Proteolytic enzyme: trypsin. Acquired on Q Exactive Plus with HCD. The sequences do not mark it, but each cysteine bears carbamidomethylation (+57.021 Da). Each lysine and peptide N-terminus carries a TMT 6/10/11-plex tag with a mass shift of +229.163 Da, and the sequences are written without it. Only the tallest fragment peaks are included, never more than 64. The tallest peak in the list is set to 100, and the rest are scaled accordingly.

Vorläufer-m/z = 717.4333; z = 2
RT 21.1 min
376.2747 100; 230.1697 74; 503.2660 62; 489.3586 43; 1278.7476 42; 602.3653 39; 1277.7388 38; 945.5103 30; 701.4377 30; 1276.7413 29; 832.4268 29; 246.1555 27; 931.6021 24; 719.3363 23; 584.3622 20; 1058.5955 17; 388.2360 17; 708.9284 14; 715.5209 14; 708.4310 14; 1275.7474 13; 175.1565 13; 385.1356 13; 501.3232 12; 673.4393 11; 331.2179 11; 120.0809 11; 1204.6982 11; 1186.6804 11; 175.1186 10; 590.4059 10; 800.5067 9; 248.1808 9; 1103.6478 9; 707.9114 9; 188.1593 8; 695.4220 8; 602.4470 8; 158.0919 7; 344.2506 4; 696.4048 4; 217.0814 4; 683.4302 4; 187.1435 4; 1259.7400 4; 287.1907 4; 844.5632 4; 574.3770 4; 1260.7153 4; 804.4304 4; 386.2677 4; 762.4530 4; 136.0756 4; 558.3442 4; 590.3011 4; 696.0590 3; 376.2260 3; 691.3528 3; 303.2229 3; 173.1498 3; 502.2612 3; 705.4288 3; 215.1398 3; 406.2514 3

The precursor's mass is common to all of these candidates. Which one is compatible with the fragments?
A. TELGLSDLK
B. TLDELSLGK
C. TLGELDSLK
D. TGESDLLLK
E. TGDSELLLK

Choice E (TGDSELLLK). b and y ion matches: 6 for A, 4 for B, 7 for C, 11 for D and 15 for E.

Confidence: 99%
Fragment assignments: 376.27 y(1), 489.36 y(2), 602.45 y(3), 715.52 y(4), 844.56 y(5), 931.60 y(6), 1103.65 y(8), 331.22 b(1), 388.24 b(2), 503.27 b(3), 590.30 b(4), 719.34 b(5), 832.43 b(6), 945.51 b(7), 1058.60 b(8), 303.22 a(1), 804.43 a(6), 708.43 parent-H2O++, 708.93 parent-NH3++, 217.08 int SE, 230.17 intact tag